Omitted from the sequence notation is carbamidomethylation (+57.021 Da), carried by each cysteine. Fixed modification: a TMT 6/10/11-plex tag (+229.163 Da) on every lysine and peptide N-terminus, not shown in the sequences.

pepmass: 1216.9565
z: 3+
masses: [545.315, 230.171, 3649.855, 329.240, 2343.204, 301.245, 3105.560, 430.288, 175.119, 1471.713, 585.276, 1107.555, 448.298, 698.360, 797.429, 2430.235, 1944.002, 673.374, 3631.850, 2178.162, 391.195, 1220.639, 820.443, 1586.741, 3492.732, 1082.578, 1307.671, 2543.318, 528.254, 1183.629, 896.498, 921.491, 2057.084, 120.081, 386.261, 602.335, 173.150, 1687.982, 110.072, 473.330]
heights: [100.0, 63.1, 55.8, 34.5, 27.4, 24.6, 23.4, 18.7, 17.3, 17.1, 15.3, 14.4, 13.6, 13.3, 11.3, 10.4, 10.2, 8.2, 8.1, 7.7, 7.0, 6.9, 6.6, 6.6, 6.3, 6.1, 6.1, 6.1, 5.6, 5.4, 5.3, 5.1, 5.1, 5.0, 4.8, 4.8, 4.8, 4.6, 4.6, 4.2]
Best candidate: VTN(deam)GAFTGEISPGMIKDCGATWVVLGHSER
Posterior probability: 99%
Monoisotopic mass: 3647.8482 Da
Precursor mass error: -0.1 ppm
Share of listed intensity explained: 72%
Cleavages seen: 23 of 29
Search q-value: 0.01
Peak labels:
  175.12 y1 +R
  391.20 y3 +SE
  528.25 y4 +H
  585.28 y5 +G
  698.36 y6 +L
  797.43 y7 +V
  896.50 y8 +V
  1082.58 y9 +W
  1183.63 y10 +T
  1471.71 y13 +CGA
  1586.74 y14 +D
  1944.00 y15 +K
  2057.08 y16 +I
  329.24 b1 +V
  430.29 b2 +T
  545.32 b3 +N(deam)
  602.34 b4 +G
  673.37 b5 +A
  820.44 b6 +F
  921.49 b7 +T
  1107.56 b9 +GE
  1220.64 b10 +I
  1307.67 b11 +S
  2178.16 b17
  301.25 a1
  110.07 imm H
  120.08 imm F
  230.17 whole tag

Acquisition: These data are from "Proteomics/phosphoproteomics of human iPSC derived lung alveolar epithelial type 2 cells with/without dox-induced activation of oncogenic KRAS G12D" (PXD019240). Material from Homo sapiens was analysed. Sample details: strain: iPSC line with NKX2-1 GFP and SFTPC tdTomato reporters; material: iPSC-derived alveolar epithelial type 2 cells; genotype: doxycycline-inducible KRAS G12D in AAVS1; extract: whole proteome; tmt mix: doxycycline vs vehicle. Protease for the digest: trypsin. What were the spectra measured on? Q Exactive HF-X. These are deconvoluted peaks, so an ion of higher charge, the precursor included, can appear at its 1+ m/z.